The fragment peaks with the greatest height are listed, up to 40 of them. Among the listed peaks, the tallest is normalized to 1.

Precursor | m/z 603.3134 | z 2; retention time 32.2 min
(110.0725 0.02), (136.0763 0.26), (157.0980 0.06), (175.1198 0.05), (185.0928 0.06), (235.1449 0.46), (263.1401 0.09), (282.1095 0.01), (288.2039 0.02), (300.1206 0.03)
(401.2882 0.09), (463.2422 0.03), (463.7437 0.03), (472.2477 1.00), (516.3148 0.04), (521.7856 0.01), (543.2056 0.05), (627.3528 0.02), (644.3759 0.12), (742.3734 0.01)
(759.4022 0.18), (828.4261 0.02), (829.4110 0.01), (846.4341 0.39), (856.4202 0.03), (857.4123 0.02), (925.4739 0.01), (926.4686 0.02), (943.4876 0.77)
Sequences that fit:
- YVPSDQDLLR	99%
Mass error: +2.9 ppm
Backbone bonds with an ion: 9 of 9
Protein: Guanine nucleotide-binding protein G(s) subunit alpha isoforms short (GNAS, P63092)
Protein positions: 190-199
Taxon: Homo sapiens
Order taken from the database: none
Explained peaks:
y8++: 472.2477
y8: 943.4876
a2: 235.1449
y7: 846.4341
imm Y: 136.0763
y6: 759.4022
y5: 644.3759
b2: 263.1401
y3: 401.2882
int(PS): 185.0928
int(PS-CO): 157.0980
y1: 175.1198
int(PSDQD): 543.2056
y4: 516.3148
int(PSD): 300.1206
y8-H2O++ 13C: 463.7437
y8-H2O++: 463.2422
y5-NH3: 627.3528
y8-NH3: 926.4686
y7-H2O: 828.4261
y2: 288.2039
int(PSD-H2O): 282.1095
y7-NH3: 829.4110
y6-NH3: 742.3734
y9++: 521.7856
y8-H2O: 925.4739

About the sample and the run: Sample source (organism): Homo sapiens. Spectra were acquired by HCD fragmentation.